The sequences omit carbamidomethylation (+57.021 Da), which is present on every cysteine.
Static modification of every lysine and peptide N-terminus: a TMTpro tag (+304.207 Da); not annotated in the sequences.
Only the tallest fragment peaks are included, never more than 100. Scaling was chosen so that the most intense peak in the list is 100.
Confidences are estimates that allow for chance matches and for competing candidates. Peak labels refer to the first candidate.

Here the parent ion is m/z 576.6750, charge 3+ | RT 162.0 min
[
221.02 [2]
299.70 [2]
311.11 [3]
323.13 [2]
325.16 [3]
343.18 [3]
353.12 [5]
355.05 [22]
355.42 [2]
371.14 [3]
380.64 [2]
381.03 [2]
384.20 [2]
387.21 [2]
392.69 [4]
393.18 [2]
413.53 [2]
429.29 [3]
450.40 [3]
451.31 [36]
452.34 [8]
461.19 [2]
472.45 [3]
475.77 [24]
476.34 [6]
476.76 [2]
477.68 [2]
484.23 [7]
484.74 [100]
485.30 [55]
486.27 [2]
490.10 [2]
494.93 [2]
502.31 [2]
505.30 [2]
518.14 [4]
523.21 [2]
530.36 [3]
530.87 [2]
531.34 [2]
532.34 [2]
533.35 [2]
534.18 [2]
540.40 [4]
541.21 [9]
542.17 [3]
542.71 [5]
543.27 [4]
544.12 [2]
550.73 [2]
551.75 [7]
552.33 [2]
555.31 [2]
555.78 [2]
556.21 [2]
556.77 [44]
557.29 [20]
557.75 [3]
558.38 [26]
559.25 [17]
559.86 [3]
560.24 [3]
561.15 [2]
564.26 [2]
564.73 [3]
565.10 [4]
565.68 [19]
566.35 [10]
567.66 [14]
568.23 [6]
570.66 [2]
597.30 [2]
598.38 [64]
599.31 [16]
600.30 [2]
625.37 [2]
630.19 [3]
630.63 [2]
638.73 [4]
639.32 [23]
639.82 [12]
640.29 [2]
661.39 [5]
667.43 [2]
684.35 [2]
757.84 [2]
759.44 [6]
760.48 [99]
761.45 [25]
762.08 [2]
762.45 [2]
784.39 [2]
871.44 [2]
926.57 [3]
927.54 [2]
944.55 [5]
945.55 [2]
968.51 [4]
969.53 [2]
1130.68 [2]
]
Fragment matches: [(429.29, "b5++"), (451.31, "y1+"), (452.34, "y1+ M+1"), (475.77, "y5-H2O++"), (484.74, "y5++"), (530.36, "b2-H2O+"), (556.77, "b7-H2O++"), (565.68, "b7++"), (598.38, "y2+"), (599.31, "y2+ M+1"), (639.32, "b8++"), (661.39, "b3+"), (760.48, "b4+"), (761.45, "b4+ M+1"), (926.57, "b6-H2O+"), (927.54, "b6-H2O+ M+1"), (944.55, "b6+"), (945.55, "b6+ M+1"), (968.51, "y5+"), (969.53, "y5+ M+1")]
Likeliest peptide: WGLVPSWFK, 0.99
Mods: only the fixed ones; Chemical formula: C74[13C]14H128N14[15N]4O17; Precursor error: -1.4 ppm; Share of listed intensity explained: 57%; Bond coverage: 6 of 8; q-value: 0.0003

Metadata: Sample: Homo sapiens. Conditions of this sample: strain: Ramos; material: cells; extract: streptavidin enrichment of probe-labelled proteins (protein-directed ABPP); method: TMT multiplex, MS3, Orbitrap; multiplexed conditions: DMSO or competitors FWG-1A, FWG-1B, FWG-2A, FWG-2B (50 µM, 3 h) followed by alkyne probes FWG-3A, FWG-3B, FWG-4A, FWG-4B (10 µM, 1 h); fraction: 03. Proteins were digested with trypsin. The experiment used CID for fragmentation. Expect fragment mass errors of up to 0.5 m/z.